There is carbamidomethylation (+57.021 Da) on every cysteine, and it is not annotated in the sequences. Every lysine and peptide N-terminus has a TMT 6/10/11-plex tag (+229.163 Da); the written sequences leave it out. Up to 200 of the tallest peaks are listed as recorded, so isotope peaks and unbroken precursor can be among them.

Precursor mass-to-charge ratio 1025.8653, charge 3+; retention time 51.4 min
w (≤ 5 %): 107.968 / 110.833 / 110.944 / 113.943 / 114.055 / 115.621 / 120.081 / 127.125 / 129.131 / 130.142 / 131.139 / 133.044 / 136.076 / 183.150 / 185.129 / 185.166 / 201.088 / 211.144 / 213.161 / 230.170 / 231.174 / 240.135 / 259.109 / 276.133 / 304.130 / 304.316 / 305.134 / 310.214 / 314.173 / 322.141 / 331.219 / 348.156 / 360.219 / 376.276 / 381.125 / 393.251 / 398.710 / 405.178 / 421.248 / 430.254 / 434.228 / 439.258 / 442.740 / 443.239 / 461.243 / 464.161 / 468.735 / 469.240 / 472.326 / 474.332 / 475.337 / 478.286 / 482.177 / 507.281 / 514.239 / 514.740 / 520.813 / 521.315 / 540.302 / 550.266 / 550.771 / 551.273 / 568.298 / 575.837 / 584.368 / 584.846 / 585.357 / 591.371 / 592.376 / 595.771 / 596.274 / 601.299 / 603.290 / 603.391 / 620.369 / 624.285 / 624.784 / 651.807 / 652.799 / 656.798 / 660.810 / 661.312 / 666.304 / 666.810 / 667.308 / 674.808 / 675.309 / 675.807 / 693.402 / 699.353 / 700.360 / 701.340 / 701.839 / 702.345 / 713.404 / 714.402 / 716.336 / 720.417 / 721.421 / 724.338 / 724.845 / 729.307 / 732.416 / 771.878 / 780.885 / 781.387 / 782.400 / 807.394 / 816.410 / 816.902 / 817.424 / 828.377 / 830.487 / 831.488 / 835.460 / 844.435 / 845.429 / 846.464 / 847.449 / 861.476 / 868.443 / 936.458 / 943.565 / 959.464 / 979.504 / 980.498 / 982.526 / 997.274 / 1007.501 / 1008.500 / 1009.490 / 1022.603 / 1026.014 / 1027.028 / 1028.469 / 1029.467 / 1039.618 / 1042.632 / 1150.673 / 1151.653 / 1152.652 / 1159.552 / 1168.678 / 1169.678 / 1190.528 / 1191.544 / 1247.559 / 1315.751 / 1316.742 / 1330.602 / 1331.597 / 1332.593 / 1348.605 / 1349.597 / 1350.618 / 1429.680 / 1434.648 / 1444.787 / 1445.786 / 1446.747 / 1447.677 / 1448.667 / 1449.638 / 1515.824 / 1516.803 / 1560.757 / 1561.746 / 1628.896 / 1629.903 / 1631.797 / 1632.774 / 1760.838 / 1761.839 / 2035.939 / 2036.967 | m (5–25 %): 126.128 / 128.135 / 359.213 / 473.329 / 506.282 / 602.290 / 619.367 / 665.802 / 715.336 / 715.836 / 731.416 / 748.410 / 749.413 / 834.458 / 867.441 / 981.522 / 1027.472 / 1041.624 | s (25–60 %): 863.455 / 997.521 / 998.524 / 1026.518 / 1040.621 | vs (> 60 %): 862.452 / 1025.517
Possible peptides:
* AEGDPPACYGTVLAEFQPLVEEPK (confidence 99%)
Elemental formula: C133[13C]8H217N29[15N]2O43S
Theoretical neutral mass: 3074.5676 Da
Precursor mass error: +2.1 ppm
Explained intensity: 25%
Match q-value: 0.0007
Taxon: Rattus norvegicus
Neutral mass: 3074.574 Da
Specificity: one end was not made by the enzyme
Order not fixed by the main ion series: A1-E2, G3-P5, P6-A7
Explained peaks: 376.276 y1, 473.329 y2, 731.416 y4, 830.487 y5, 943.565 y6, 1040.621 y7, 520.813 y7++, 1168.678 y8, 584.846 y8++, 1315.751 y9, 1444.787 y10, 1515.824 y11, 1628.896 y12, 430.254 b2, 699.353 b5, 867.441 b7, 1027.472 b8, 1190.528 b9, 1247.559 b10, 1348.605 b11, 1447.677 b12, 1560.757 b13, 1631.797 b14, 1760.838 b15, 713.404 y4-H2O, 1022.603 y7-H2O, 1150.673 y8-H2O, 1151.653 y8-NH3, 575.837 y8-H2O++, 1330.602 b11-H2O, 304.130 internal YGT-H2O, 310.214 internal PLV, 314.173 internal LAE, 322.141 internal YGT, 348.156 internal AEF, 381.125 internal CYG, 405.178 internal EFQ, 439.258 internal PLVE, 461.243 internal LAEF, 568.298 internal PLVEE, 120.081 Imm-F, 133.044 Imm-C(cam), 136.076 Imm-Y, 230.170 whole tag, 126.128 reporter, 127.125 reporter, 128.135 reporter, 129.131 reporter, 130.142 reporter, 131.139 reporter, 231.174 whole tag isotope, 305.134 internal YGT-H2O isotope, 474.332 y2 isotope, 475.337 y2 2nd isotope, 521.315 y7++ isotope, 700.360 b5 isotope, 714.402 y4-H2O isotope, 732.416 y4 isotope, 831.488 y5 isotope, 868.443 b7 isotope, 1028.469 b8 isotope, 1029.467 b8 2nd isotope, 1041.624 y7 isotope, 1042.632 y7 2nd isotope, 1152.652 y8-NH3 isotope, 1169.678 y8 isotope, 1331.597 b11-H2O isotope, 1332.593 b11-H2O 2nd isotope, 1349.597 b11 isotope, 1445.786 y10 isotope, 1629.903 y12 isotope, 1761.839 b15 isotope

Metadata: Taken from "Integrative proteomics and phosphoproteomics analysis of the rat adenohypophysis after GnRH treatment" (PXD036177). The sample was taken from Rattus norvegicus. Sample details: material: adenohypophysis; multiplexed conditions: negative control and GnRH (gonadorelin) treated. The digesting enzyme was trypsin. Fragmentation was carried out by HCD, with Q Exactive HF as the instrument.